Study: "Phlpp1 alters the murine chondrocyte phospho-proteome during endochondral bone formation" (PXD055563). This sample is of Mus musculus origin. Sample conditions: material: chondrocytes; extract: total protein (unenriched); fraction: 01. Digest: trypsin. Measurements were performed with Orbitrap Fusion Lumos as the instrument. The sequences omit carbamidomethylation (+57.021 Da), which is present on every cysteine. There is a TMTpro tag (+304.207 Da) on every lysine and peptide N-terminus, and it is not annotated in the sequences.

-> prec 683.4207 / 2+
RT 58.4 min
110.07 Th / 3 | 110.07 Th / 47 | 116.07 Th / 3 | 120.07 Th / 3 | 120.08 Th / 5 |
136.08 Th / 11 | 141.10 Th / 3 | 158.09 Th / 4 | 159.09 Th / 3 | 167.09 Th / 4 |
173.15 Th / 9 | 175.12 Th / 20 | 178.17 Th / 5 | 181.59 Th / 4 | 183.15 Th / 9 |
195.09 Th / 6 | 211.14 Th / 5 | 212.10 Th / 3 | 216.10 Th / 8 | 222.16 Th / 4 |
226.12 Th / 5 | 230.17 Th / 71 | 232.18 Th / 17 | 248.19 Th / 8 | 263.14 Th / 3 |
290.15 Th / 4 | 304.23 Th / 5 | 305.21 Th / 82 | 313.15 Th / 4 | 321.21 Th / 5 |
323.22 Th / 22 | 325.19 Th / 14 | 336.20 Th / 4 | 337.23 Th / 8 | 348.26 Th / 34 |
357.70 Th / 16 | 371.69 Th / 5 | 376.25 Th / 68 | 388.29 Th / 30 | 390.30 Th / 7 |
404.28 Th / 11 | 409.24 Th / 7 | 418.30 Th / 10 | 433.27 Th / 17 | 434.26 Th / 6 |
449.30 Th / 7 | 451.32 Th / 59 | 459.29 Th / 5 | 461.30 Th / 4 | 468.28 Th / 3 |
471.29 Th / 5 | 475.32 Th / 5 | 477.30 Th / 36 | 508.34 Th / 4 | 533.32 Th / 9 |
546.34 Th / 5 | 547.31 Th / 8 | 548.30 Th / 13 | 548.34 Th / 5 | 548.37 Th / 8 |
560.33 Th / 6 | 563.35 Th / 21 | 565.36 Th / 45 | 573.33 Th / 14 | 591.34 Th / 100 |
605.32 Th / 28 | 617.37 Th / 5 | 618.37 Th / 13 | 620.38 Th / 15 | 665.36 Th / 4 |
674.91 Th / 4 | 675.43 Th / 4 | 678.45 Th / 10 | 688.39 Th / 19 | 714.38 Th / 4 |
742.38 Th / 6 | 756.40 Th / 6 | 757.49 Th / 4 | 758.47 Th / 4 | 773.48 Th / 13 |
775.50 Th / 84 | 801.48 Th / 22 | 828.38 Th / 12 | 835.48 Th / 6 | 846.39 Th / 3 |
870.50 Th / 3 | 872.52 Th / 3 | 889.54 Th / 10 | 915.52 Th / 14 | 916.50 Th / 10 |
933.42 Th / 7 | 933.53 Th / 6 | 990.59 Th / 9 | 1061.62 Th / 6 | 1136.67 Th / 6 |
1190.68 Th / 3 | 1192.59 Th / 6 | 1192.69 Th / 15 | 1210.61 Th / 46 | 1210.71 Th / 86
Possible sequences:
- ATNPLNK [99%]
PTMs: only the fixed ones
Molecular formula: C48[13C]14H106N12[15N]4O17
Monoisotopic mass: 1364.8273 Da
Intensity explained: 47%
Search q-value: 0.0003
Taxon: Mus musculus
Precursor neutral mass: 1364.827 Da
Order not fixed by the main ion series: none
Annotated peaks: 305.21: tag ion | 313.15: TNP internal | 325.19: NPL internal | 348.26: a1 | 376.25: b1 | 449.30: a2 | 451.32: y1 | 459.29: b2-18 | 477.30: b2 | 548.34: y2-17 | 563.35: a3 | 565.36: y2 | 573.33: b3-18 | 591.34: b3 | 674.91: p-17^2 | 678.45: y3 | 688.39: b4 | 757.49: y4-18 | 758.47: y4-17 | 773.48: a5 | 775.50: y4 | 801.48: b5 | 872.52: y5-17 | 889.54: y5 | 915.52: b6 | 990.59: y6